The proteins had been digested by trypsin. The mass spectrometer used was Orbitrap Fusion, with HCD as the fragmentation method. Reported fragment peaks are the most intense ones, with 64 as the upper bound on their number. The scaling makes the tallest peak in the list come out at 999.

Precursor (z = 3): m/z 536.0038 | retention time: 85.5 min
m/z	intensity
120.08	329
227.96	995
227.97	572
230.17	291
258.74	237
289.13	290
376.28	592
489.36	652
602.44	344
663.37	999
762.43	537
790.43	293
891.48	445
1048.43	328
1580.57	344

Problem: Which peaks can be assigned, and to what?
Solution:
120.08	immonium F
230.17	intact tag
376.28	y1
489.36	y2
602.44	y3
663.37	b4
762.43	b5
891.48	b6

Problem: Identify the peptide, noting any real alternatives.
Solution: (tmt)-SFAQVEILLK(tmt) - 99%

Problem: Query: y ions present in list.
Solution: y1, y2 and y3.

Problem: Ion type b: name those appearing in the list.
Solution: b4, b5 and b6.